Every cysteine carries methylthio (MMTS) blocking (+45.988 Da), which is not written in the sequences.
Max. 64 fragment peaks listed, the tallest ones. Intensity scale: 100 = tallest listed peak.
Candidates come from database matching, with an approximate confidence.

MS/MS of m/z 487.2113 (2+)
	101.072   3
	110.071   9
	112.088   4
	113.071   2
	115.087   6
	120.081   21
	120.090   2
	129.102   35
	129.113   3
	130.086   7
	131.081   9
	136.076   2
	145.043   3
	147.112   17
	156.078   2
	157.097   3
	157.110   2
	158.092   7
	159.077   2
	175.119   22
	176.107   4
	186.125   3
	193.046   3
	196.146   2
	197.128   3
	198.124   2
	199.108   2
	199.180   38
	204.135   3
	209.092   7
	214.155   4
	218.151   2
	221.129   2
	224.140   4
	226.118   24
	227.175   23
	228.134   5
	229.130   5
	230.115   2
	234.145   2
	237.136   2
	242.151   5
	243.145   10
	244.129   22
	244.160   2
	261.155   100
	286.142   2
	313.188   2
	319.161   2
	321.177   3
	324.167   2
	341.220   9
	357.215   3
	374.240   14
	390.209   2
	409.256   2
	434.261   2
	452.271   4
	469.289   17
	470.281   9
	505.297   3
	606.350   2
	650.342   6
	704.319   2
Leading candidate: CAM[+15.9949]TALSSK - 90%
PTMs: oxidation on M3; Formula: C37H68N10O14S3; Monoisotopic mass: 972.4079 Da; Error: +0.2 ppm; Protein: T-complex protein 1 subunit eta (CCT7, Q99832); Position in protein: 158-166; Organism: Homo sapiens
Annotation:
- y1, 147.112
- y2, 234.145
- y3, 321.177
- y4, 434.261
- y5, 505.297
- y6, 606.350
- y1-H2O, 129.102
- y1-NH3, 130.086
- a2, 193.046

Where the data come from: Origin (species): Homo sapiens. The sample: strain: HEK293T; material: whole-cell lysate; extract: none (whole-cell digest); pool: Control-PEROXO and HA-PEROXO cells combined, high pH fractionated. Proteolytic enzyme: trypsin. MS/MS acquired on Q Exactive HF-X.